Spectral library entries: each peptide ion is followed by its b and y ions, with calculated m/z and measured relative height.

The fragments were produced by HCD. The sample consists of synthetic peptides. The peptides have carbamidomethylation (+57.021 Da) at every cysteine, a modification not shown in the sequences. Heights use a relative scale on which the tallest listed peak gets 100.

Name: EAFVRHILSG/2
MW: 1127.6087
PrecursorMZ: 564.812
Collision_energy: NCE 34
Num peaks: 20
163.071 24 y2
201.087 18 b2
276.155 10 y3
348.155 6 b3
370.696 37 b6²⁺
391.238 1 y7²⁺
427.238 36 b7²⁺
464.772 5 y8²⁺
483.780 16 b8²⁺
500.290 4 y9²⁺
526.298 2 y5
527.296 6 b9²⁺
603.325 19 b5
682.399 13 y6
740.384 100 b6
781.468 14 y7
853.468 27 b7
928.536 21 y8
966.552 5 b8
999.573 3 y9

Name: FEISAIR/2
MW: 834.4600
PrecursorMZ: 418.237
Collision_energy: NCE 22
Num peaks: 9
175.119 3 y1
277.118 72 b2
280.182 4 y5²⁺
288.203 2 y2
359.240 6 y3
390.202 4 b3
446.272 45 y4
559.356 100 y5
688.399 14 y6

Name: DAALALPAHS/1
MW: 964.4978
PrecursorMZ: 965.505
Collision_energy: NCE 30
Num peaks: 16
187.071 2 b2
243.109 32 y2
258.108 15 b3
314.146 5 y3
371.193 22 b4
411.199 100 y4
442.230 43 b5
524.283 15 y5
555.314 8 b6
595.320 5 y6
652.366 1 b7
708.404 2 y7
723.404 1 b8
779.441 1 y8
850.478 2 y9
860.462 5 b9

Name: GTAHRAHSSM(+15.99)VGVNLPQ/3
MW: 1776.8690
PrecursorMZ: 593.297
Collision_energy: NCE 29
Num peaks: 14
147.076 16 y1
244.129 100 y2
357.213 3 y3
523.274 1 b5
526.738 6 b10²⁺
576.272 7 b11²⁺
592.790 4 y11²⁺
594.311 2 b6
604.783 15 b12²⁺
654.317 14 b13²⁺
711.339 70 b14²⁺
731.370 4 b7
767.881 33 b15²⁺
818.402 1 b8

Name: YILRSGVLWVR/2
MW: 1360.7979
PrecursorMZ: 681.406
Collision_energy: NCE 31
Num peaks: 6
175.119 100 y1
277.155 33 b2
816.473 67 y7
902.546 67 b8
1088.625 33 b9
1187.693 33 b10

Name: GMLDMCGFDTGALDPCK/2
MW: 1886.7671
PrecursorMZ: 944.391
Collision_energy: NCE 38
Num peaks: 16
147.113 3 y1
189.069 16 b2
302.153 5 b3
307.143 23 y2
404.196 100 y3
417.180 7 b4
519.223 12 y4
548.221 2 b5
632.307 5 y5
703.344 3 y6
760.366 6 y7
861.413 7 y8
976.440 6 y9
1123.509 2 y10
1180.530 5 y11
1340.561 2 y12

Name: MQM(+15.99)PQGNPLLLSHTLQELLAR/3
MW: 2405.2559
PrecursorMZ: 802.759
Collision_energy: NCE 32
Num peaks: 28
175.119 8 y1
246.156 4 y2
260.106 75 b2
359.240 4 y3
407.142 33 b3
472.324 7 y4
540.812 6 y9²⁺
584.328 4 y10²⁺
601.367 5 y5
640.870 4 y11²⁺
697.412 4 y12²⁺
729.425 8 y6
753.954 1 y13²⁺
802.480 28 y14²⁺
842.509 12 y7
859.502 4 y15²⁺
888.012 20 y16²⁺
943.557 27 y8
952.042 4 y17²⁺
1000.568 100 y18²⁺
1074.086 8 y19²⁺
1080.616 15 y9
1167.648 30 y10
1280.732 21 y11
1393.816 10 y12
1506.900 2 y13
1603.953 12 y14
1775.017 2 y16

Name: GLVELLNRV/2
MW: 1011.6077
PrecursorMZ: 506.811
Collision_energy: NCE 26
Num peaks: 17
118.086 1 y1
171.113 31 b2
270.181 29 b3
274.187 4 y2
307.703 2 y5²⁺
372.224 2 y6²⁺
388.230 33 y3
399.224 19 b4
421.758 22 y7²⁺
448.272 5 b8²⁺
501.314 67 y4
512.308 12 b5
614.398 73 y5
625.392 4 b6
743.441 100 y6
842.509 32 y7
895.536 2 b8

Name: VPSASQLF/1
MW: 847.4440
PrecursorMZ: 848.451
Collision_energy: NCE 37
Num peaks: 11
166.086 47 y1
197.128 100 b2
279.170 25 y2
284.160 94 b3
355.198 84 b4
407.229 2 y3
442.230 45 b5
494.261 2 y4
570.288 45 b6
683.372 7 b7
749.383 12 y7

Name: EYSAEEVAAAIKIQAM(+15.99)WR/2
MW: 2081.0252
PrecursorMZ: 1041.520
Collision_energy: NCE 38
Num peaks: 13
175.119 100 y1
293.113 33 b2
361.198 19 y2
380.145 28 b3
451.182 17 b4
580.225 25 b5
707.329 28 y5
709.268 25 b6
820.413 33 y6
948.508 58 y7
1132.630 36 y9
1203.667 28 y10
1274.704 69 y11